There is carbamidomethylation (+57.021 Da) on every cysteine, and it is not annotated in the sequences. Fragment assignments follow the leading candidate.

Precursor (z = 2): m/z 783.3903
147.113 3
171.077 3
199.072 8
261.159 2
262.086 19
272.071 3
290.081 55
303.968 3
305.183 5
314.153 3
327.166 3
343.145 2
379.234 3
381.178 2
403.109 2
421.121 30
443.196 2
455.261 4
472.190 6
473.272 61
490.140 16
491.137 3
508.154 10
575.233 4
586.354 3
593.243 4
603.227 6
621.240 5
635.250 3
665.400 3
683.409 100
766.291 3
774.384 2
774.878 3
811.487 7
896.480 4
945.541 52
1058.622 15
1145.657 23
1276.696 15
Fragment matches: 683.409 is y7, 473.272 is y5, 290.081 is b2, 945.541 is y9, 421.121 is b3, 1145.657 is y11, 262.086 is a2, 490.140 is b4-H2O, 1058.622 is y10, 1276.696 is y12, 508.154 is b4, 603.227 is b5-H2O, 305.183 is y3, 621.240 is b5, 455.261 is y5-H2O, 593.243 is a5, 327.166 is internal PASA, 272.071 is b2-H2O, 379.234 is internal PLPA, 665.400 is y7-H2O, 586.354 is y6, 147.113 is y1, 774.878 is precursor-NH3^2+, 766.291 is b6-H2O, 774.384 is precursor-H2O^2+, 403.109 is b3-H2O
Peptide matches:
  CEMSLYVPLPASAK 99%
Modified residues: only the fixed ones; Formula: C69H112N16O21S2; Calculated monoisotopic mass: 1564.7629 Da; Error: +2.0 ppm; Intensity explained: 89%; Bonds covered: 9 of 13; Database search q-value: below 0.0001; Protein: TAP binding protein (TAPBP, A0AAA9SIH1); Species: Bos taurus; Observed mass: 1564.766 Da; Order not fixed by the main ion series: C1-E2, Y6-V7, P10-A11, S12-A13

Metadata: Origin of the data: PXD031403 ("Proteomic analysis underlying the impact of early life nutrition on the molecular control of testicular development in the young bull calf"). This sample is of Bos taurus origin. Experimental condition: material: testes parenchyma. Proteins were cut into peptides with trypsin. Recorded with HCD fragmentation (instrument: Q Exactive).